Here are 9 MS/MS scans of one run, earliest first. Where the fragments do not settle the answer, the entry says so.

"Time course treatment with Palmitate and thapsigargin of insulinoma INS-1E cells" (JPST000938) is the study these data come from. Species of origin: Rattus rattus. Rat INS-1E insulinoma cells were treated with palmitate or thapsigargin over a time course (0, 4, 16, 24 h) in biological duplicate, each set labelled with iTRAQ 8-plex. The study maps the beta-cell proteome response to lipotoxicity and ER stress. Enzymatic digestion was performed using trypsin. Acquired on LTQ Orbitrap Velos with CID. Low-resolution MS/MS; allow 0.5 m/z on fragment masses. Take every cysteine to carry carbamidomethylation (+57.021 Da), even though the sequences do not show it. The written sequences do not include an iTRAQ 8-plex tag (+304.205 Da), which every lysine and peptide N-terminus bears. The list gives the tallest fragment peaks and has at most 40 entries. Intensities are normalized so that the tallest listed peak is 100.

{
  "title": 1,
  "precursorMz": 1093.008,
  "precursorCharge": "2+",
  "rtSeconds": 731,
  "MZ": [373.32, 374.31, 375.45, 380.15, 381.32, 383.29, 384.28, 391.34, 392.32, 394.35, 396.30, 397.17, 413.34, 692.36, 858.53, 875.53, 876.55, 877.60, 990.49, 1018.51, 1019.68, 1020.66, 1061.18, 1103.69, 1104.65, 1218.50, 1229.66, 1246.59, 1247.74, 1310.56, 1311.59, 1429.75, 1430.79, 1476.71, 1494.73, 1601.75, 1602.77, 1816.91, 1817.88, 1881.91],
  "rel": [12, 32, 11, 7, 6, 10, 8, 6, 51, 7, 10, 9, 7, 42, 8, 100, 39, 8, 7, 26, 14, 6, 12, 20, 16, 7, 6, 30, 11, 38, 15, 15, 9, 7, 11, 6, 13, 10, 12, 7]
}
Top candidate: SQGDM(ox)QDLN(deam)GNNQSVTR (confidence 0.90)
Chemical formula: C78[13C]7H141N28[15N]O36S
Explained intensity: 53%
Bonds covered: 6 of 16
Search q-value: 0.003
Annotated peaks:
875.53 → y8
990.49 → y9
1103.69 → y10
1218.50 → y11
392.32 → b1
692.36 → b4
1310.56 → b9
858.53 → y8-NH3
1476.71 → y13-NH3
1881.91 → a15
876.55 → y8 M+1
1104.65 → y10 M+1
1311.59 → b9 M+1

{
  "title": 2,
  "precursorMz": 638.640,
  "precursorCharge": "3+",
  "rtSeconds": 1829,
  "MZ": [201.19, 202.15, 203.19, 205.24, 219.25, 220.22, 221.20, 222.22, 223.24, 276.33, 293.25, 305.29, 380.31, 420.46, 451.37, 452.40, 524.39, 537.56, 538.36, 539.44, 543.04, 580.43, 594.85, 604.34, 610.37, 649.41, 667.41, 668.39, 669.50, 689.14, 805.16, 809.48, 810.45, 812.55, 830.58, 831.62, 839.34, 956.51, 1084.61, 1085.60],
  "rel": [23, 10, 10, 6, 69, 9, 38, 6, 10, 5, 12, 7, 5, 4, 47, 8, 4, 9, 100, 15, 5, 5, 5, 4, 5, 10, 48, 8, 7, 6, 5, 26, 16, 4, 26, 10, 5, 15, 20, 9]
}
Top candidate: N(deam)CNDFQYESK (confidence 0.80) or NCN(deam)DFQYESK (confidence 0.15)
Annotated peaks under the best match:
451.37 → y1
538.36 → y2
667.41 → y3
830.58 → y4
420.46 → b1
580.43 → b2
809.48 → b4
956.51 → b5
1084.61 → b6
543.04 → b6²⁺
689.14 → b8²⁺
649.41 → y3-H2O
812.55 → y4-H2O
452.40 → y1 M+1
539.44 → y2 M+1
668.39 → y3 M+1
810.45 → b4 M+1
831.62 → y4 M+1
1085.60 → b6 M+1

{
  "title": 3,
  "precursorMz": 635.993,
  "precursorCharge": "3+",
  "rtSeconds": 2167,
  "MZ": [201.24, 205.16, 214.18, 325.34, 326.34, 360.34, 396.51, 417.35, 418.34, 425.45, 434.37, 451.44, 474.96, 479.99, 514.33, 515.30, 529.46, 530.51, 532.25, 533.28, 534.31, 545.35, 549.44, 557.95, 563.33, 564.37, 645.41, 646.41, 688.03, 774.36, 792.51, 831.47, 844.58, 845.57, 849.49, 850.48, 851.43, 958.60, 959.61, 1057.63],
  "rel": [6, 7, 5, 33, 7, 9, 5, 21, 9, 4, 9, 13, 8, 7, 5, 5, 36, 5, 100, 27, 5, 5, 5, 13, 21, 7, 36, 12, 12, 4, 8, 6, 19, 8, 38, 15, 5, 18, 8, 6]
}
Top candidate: EEAPINVGM(ox)LN(deam)GGQR (confidence 0.95)
Chemical formula: C72[13C]7H132N23[15N]O28S
Explained intensity: 79%
Bonds covered: 10 of 14
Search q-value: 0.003
Annotated peaks:
360.34 → y3
417.35 → y4
532.25 → y5
645.41 → y6
792.51 → y7
849.49 → y8
425.45 → y8²⁺
474.96 → y9²⁺
434.37 → b1
563.33 → b2
844.58 → b5
958.60 → b6
1057.63 → b7
529.46 → b7²⁺
557.95 → b8²⁺
688.03 → b10²⁺
514.33 → y5-H2O
515.30 → y5-NH3
545.35 → b2-H2O
533.28 → y5 M+1
564.37 → b2 M+1
646.41 → y6 M+1
845.57 → b5 M+1
850.48 → y8 M+1
959.61 → b6 M+1

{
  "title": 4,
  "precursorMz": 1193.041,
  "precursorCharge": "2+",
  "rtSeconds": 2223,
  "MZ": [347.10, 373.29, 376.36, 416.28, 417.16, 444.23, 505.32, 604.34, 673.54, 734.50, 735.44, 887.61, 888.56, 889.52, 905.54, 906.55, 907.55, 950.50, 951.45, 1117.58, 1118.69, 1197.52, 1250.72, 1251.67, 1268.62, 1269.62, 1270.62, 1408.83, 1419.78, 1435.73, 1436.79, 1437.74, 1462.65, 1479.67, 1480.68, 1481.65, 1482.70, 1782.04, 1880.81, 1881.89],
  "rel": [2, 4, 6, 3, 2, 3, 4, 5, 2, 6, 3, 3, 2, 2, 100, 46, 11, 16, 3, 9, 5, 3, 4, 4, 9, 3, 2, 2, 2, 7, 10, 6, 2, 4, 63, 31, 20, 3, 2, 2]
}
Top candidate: AEVCADCSAPDPGW(diox)ASISR (confidence 0.35)
Annotated peaks:
905.54 → y8
1117.58 → y10
1435.73 → y13
1880.81 → y17
376.36 → b1
505.32 → b2
604.34 → b3
950.50 → b6
1197.52 → b8
1268.62 → b9
1480.68 → b11
444.23 → y4-H2O
734.50 → y6-NH3
887.61 → y8-H2O
1250.72 → b9-H2O
1251.67 → b9-NH3
1462.65 → b11-H2O
735.44 → y6-NH3 M+1
906.55 → y8 M+1
951.45 → b6 M+1
1118.69 → y10 M+1
1269.62 → b9 M+1
1481.65 → b11 M+1
1881.89 → y17 M+1

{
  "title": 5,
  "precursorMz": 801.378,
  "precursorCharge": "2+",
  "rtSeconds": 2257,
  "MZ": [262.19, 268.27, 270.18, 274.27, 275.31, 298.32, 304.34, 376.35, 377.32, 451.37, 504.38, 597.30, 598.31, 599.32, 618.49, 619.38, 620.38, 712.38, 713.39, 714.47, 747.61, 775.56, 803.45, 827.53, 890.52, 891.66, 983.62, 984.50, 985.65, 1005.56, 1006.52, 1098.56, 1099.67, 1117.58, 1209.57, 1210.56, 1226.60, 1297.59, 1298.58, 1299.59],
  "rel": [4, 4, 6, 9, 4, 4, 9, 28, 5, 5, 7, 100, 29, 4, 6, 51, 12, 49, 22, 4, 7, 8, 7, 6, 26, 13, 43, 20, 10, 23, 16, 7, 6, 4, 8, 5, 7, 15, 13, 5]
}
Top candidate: AQDGVDDGFW(diox)R (confidence 0.90)
Chemical formula: C62[13C]7H100N19[15N]O24
Explained intensity: 79%
Bonds covered: 6 of 10
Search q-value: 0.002
Annotated peaks:
597.30 → y4
712.38 → y5
827.53 → y6
983.62 → y8
1098.56 → y9
1226.60 → y10
376.35 → b1
504.38 → b2
619.38 → b3
775.56 → b5
890.52 → b6
1005.56 → b7
1209.57 → b9 or y10-NH3
377.32 → b1 M+1
598.31 → y4 M+1
620.38 → b3 M+1
713.39 → y5 M+1
891.66 → b6 M+1
984.50 → y8 M+1
1006.52 → b7 M+1

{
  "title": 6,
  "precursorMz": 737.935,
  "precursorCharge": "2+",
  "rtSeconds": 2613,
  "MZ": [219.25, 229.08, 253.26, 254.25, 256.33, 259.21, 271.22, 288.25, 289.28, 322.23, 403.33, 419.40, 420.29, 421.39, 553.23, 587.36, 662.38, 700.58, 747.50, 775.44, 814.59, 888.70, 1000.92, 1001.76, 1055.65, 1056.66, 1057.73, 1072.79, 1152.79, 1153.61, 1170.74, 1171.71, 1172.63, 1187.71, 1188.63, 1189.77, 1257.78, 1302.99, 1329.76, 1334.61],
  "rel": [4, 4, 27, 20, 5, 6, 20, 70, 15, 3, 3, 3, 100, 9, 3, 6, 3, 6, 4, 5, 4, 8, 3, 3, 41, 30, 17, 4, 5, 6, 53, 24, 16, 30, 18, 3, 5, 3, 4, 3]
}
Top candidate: N(deam)GGQILIADLR (confidence 0.85)
Chemical formula: C57[13C]7H111N18[15N]O20
Explained intensity: 73%
Bonds covered: 7 of 10
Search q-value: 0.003
Annotated peaks:
288.25 → y2
403.33 → y3
587.36 → y5
700.58 → y6
1055.65 → y10
420.29 → b1
662.38 → b4
775.44 → b5
888.70 → b6
1001.76 → b7
1072.79 → b8
1187.71 → b9
271.22 → y2-NH3
1170.74 → b9-NH3
747.50 → a5
421.39 → b1 M+1
1056.66 → y10 M+1
1171.71 → b9-NH3 M+1
1188.63 → b9 M+1

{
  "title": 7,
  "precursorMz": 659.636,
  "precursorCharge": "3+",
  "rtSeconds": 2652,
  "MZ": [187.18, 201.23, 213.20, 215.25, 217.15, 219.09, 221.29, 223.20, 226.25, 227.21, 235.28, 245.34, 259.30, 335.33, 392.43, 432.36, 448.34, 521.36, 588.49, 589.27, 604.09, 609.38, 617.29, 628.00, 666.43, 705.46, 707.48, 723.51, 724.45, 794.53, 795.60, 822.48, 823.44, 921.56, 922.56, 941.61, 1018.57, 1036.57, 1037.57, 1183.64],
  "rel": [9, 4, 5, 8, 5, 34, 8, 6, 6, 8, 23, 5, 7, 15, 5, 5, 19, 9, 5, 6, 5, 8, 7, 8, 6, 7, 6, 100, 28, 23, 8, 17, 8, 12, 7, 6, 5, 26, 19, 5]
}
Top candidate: SEGEDVDFAGW(diox)LCR (confidence 0.90)
Chemical formula: C77[13C]7H125N22[15N]O30S
Explained intensity: 66%
Bonds covered: 11 of 13
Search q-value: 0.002
Annotated peaks:
335.33 → y2
448.34 → y3
666.43 → y4
723.51 → y5
941.61 → y7
392.43 → b1
521.36 → b2
707.48 → b4
822.48 → b5
921.56 → b6
1036.57 → b7
1183.64 → b8
628.00 → b9²⁺
705.46 → y5-H2O
1018.57 → b7-H2O
794.53 → y6 or a5
724.45 → y5 M+1
823.44 → b5 M+1
922.56 → b6 M+1
1037.57 → b7 M+1

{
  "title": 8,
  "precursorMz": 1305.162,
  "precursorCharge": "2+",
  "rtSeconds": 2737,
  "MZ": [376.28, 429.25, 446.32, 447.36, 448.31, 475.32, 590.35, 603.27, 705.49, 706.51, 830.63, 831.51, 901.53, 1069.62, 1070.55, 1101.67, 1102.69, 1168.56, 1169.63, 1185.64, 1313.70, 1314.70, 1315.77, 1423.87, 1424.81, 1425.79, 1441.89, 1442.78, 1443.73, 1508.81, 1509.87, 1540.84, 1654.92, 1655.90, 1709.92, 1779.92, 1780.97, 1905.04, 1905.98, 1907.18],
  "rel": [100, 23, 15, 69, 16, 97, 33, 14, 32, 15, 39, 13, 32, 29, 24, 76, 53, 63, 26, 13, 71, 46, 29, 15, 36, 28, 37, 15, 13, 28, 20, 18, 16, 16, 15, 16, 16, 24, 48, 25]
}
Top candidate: AVDDSYNVQPDTVAPIW(diox)NLR (confidence 0.85)
Chemical formula: C108[13C]7H177N30[15N]O38
Explained intensity: 85%
Bonds covered: 11 of 19
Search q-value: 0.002
Annotated peaks:
830.63 → y6
901.53 → y7
1101.67 → y9
1313.70 → y11
1441.89 → y12
1540.84 → y13
1654.92 → y14
1905.04 → y16
376.28 → b1
475.32 → b2
590.35 → b3
705.49 → b4
1069.62 → b7
1168.56 → b8
1508.81 → b11
1779.92 → b14
603.27 → y4-NH3
1423.87 → y12-H2O
1424.81 → y12-NH3
447.36 → a2
706.51 → b4 M+1
831.51 → y6 M+1
1070.55 → b7 M+1
1102.69 → y9 M+1
1169.63 → b8 M+1
1314.70 → y11 M+1
1425.79 → y12-NH3 M+1
1442.78 → y12 M+1
1509.87 → b11 M+1
1655.90 → y14 M+1
1780.97 → b14 M+1

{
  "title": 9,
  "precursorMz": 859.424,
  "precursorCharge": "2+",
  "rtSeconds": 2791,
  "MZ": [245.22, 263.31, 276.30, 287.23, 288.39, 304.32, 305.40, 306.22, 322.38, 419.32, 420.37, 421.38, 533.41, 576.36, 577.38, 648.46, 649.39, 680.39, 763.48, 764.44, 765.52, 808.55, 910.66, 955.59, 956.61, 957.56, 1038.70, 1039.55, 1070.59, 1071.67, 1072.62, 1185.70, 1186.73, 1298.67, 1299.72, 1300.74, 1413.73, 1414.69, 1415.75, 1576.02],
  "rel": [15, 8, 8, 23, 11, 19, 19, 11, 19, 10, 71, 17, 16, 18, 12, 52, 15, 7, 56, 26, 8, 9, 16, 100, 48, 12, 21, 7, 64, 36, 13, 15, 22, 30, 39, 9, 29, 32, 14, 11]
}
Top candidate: DLDDFQSW(diox)LSR (confidence 0.85)
Chemical formula: C68[13C]7H112N19[15N]O26
Explained intensity: 66%
Bonds covered: 6 of 10
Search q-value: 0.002
Annotated peaks:
680.39 → y5
808.55 → y6
955.59 → y7
1070.59 → y8
1185.70 → y9
1298.67 → y10
420.37 → b1
533.41 → b2
648.46 → b3
763.48 → b4
910.66 → b5
1038.70 → b6
245.22 → y2-NH3
576.36 → y4-NH3
421.38 → b1 M+1
649.39 → b3 M+1
764.44 → b4 M+1
956.61 → y7 M+1
1039.55 → b6 M+1
1071.67 → y8 M+1